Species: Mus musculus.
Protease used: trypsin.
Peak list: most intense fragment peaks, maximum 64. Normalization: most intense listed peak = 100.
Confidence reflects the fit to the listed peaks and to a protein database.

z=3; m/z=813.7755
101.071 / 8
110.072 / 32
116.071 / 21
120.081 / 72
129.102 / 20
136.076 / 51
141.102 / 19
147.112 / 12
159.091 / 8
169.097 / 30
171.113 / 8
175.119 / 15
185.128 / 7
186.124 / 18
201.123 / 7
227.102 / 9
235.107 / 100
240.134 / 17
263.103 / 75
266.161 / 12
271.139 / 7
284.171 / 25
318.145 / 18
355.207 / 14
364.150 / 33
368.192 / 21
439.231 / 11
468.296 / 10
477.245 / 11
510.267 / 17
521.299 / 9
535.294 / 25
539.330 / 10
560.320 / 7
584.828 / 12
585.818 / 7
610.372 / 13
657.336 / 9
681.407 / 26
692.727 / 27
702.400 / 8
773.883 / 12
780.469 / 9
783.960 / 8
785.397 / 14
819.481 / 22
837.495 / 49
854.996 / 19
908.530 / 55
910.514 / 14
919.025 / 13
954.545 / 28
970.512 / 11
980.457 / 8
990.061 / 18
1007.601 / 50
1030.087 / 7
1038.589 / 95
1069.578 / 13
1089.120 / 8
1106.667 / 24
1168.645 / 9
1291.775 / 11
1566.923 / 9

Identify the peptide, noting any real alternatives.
{"DFTPAAQAAFQK(cam)VVAGVAAALAHK": "90%"}

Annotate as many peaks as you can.
imm Q 101.071 | imm H 110.072 | imm F 120.081 | y1-H2O 129.102 | internal-PA-CO 141.102 | y1 147.112 | internal-PA 169.097 | internal-VA 171.113 | internal-AL 185.128 | a2 235.107 | internal-PAA 240.134 | b2 263.103 | y2-H2O 266.161 | internal-AAQ 271.139 | y2 284.171 | y3 355.207 | b3 364.150 | internal-PAAQ 368.192 | internal-PAAQA 439.231 | y4 468.296 | internal-PAAQAA 510.267 | y5 539.330 | internal-FQK(cam)V 560.320 | y6 610.372 | y7 681.407 | y21+++ 692.727 | y8 780.469 | y15++ 783.960 | y16++ 819.481 | y9 837.495 | y17++ 854.996 | y10 908.530 | y18-NH3++ 910.514 | y18++ 919.025 | y19++ 954.545 | y20++ 990.061 | y11 1007.601 | y21-NH3++ 1030.087 | y21++ 1038.589 | b22-H2O++ 1069.578 | y22++ 1089.120 | y12 1106.667 | y13 1291.775 | y15 1566.923